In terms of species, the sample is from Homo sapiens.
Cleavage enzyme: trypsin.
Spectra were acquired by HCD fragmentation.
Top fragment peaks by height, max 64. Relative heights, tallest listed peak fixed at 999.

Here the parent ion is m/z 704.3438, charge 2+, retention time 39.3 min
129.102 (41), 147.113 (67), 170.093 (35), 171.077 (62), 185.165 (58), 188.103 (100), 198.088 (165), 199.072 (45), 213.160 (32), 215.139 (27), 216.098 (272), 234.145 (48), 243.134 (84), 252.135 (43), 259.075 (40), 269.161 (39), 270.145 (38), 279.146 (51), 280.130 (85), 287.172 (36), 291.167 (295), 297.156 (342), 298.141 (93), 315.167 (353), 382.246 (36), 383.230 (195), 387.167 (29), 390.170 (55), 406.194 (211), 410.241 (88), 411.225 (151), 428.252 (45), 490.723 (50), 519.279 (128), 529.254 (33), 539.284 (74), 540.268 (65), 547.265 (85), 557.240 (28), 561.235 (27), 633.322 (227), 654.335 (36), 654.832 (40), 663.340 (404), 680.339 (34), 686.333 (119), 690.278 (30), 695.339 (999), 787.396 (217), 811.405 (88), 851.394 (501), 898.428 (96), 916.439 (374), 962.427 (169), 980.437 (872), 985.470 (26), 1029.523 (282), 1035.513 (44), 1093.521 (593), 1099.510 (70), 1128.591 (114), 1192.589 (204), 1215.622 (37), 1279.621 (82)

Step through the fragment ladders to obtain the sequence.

A neutral mass of 1406.673 Da follows from the precursor at m/z 704.3438 with charge 2+.

y series (read from the C-terminus; start 19.018, water plus a proton):
y1 147.113: +128.095 = K
y2 234.145: +87.032 = S
y3 291.167: +57.022 = G
y4 406.194: +115.027 = D
y5 519.279: +113.085 = L/I
y6 633.322: +114.043 = N
y8 851.394: +218.072 = a gap (could be A + M(+15.99), or M + S, in either order)
y9 980.437: +129.043 = E
y10 1093.521: +113.084 = L/I
y11 1192.589: +99.068 = V
y12 1279.621: +87.032 = S
Mass difference, last y ion to MH+: 128.06 = Q

b ladder from the N-terminus, baseline proton = 1.007:
b2 216.098: +215.091 = a gap (could be N + T, or Q + S, in either order)
b3 315.167: +99.069 = V
b4 428.252: +113.085 = L/I

Putting the steps together: QSVLE<gap 218.072>NLDGSK. This is not a full sequence. Leu and Ile weigh the same, so both are written L.

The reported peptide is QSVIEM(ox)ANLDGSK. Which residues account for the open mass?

The gap of 218.072 is M(ox)A, calculated 218.073.
Whole peptide: calculated 1406.671 Da, measured 1406.673.

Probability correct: 99%
Labelled peaks: 129.102 y1-H2O+, 147.113 y1+, 185.165 int. VI-CO, 188.103 a2+, 198.088 b2-H2O+, 199.072 b2-NH3+, 213.160 int. VI, 215.139 int. IE-CO, 216.098 b2+, 234.145 y2+, 243.134 int. IE, 287.172 a3+, 291.167 y3+, 297.156 b3-H2O+, 298.141 b3-NH3+, 315.167 b3+, 390.170 int. IEM(ox), 406.194 y4+, 410.241 b4-H2O+, 411.225 b4-NH3+, 428.252 b4+, 490.723 y9++, 519.279 y5+, 539.284 b5-H2O+, 540.268 b5-NH3+, 547.265 y10++, 633.322 y6+, 695.339 precursor-H2O++, 787.396 y8-CH4SO+, 851.394 y8+, 916.439 y9-CH4SO+, 962.427 y9-H2O+, 980.437 y9+, 985.470 b9-NH3+, 1029.523 y10-CH4SO+, 1093.521 y10+, 1099.510 b10-H2O+, 1128.591 y11-CH4SO+, 1192.589 y11+, 1215.622 y12-CH4SO+, 1279.621 y12+